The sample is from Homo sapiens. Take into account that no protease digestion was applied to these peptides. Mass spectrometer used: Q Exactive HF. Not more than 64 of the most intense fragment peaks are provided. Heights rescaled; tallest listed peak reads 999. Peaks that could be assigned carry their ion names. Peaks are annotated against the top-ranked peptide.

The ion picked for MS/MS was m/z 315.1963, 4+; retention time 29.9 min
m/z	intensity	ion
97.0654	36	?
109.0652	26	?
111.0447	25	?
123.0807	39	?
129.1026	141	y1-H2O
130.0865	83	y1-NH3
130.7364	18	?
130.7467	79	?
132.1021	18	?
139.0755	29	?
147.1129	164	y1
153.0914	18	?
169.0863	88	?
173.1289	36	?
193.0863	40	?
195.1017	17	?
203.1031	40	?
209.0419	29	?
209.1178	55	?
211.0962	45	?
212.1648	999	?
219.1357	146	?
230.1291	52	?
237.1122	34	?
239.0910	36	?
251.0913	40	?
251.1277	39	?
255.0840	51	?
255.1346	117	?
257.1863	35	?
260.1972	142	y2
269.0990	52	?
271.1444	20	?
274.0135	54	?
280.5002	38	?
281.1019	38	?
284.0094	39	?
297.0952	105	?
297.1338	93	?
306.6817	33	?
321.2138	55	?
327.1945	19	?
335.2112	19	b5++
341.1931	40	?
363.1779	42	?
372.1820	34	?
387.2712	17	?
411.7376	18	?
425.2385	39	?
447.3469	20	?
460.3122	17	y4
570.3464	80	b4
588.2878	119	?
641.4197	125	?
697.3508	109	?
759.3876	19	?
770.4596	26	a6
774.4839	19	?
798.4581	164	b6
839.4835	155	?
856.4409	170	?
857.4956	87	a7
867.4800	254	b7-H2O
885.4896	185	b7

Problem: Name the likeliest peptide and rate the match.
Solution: {"RRKEVESILK": "almost certain"}